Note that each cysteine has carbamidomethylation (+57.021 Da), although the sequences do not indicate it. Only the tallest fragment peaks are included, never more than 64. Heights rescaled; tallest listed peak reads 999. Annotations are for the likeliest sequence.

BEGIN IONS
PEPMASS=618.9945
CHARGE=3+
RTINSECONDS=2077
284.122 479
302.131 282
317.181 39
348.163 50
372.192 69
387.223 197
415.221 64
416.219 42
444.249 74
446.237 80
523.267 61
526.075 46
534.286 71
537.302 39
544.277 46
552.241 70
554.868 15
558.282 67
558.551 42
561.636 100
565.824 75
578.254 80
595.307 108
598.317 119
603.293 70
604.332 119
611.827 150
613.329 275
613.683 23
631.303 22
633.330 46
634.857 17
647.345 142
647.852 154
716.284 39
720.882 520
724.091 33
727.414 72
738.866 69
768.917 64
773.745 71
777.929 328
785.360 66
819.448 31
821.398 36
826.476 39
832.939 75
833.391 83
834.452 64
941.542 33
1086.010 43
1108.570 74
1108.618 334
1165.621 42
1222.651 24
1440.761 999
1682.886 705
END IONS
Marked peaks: [(727.414, "y6"), (826.476, "y7 +V"), (1108.618, "y10 +PAN"), (1222.651, "y11 +N"), (611.827, "y11++"), (647.345, "y12++ +A"), (1440.761, "y13 +F"), (720.882, "y13++"), (1682.886, "y15 +EI"), (561.636, "y15+++"), (302.131, "b3 +ATE"), (415.221, "b4 +I"), (633.330, "b6 +FA"), (768.917, "y14-NH3++"), (832.939, "y15-H2O++"), (284.122, "b3-H2O"), (544.277, "b5-H2O"), (738.866, "b14-NH3++"), (387.223, "a4"), (613.329, "precursor-NH3+++"), (446.237, "IFAN internal"), (647.852, "y12++ iso1")]
Proposed peptides:
* ATEIFANPANVHEVSKK	high
Mods: none
Calculated mass: 1853.9636 Da
Error: -1.0 ppm
Intensity explained: 69%
Bonds covered: 8 of 16
Source protein: Nucleoid-associated protein (SAMN05444388_102499, A0A1M5JEX9)
Protein positions: 76-92
Species: Flavobacterium johnsoniae
Order not fixed by the main ion series: A1-T2, P8-N10, H12-K17

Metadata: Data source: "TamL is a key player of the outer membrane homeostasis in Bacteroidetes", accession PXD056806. The biological source of the sample is Flavobacterium johnsoniae. Experimental condition: medium: CYE medium. Proteins were cut into peptides with trypsin. Data were collected on timsTOF Pro.